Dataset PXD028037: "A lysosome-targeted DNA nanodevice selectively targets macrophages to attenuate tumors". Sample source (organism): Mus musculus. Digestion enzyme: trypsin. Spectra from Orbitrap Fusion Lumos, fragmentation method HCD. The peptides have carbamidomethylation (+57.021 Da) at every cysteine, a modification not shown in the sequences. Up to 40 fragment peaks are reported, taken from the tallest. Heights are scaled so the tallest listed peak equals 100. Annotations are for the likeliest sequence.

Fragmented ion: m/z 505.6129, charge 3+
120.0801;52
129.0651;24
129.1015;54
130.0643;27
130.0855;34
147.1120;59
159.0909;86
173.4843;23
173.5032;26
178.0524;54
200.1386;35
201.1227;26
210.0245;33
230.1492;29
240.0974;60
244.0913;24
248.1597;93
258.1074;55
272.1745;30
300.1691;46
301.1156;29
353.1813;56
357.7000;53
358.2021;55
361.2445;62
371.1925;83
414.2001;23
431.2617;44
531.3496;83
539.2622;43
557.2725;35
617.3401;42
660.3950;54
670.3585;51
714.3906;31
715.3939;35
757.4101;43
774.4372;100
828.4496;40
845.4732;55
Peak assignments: 147.11 = y1+ +K; 248.16 = y2+ +T; 361.24 = y3+ +I; 531.35 = y5+ +GL; 660.40 = y6+ +E; 774.44 = y7+ +N; 845.47 = y8+ +A; 258.11 = b2+ +EQ; 371.19 = b3+ +L; 557.27 = b4+ +W; 670.36 = b5+ +L; 129.10 = y1-H2O+; 130.09 = y1-NH3+; 230.15 = y2-H2O+; 757.41 = y7-NH3+; 828.45 = y8-NH3+; 240.10 = b2-H2O+; 353.18 = b3-H2O+; 539.26 = b4-H2O+; 244.09 = int(NE); 272.17 = int(LW-CO); 300.17 = int(LW); 301.12 = int(NEG); 414.20 = int(NEGL); 159.09 = Imm-W
Proposed sequence: EQLWLANEGLITK, probability 0.99
Modified residues: none
Molecular formula: C69H111N17O21
Precursor mass error: +1.9 ppm
Cleavages seen: 10 of 12
Stretches of unproven order: E1-Q2, G9-L10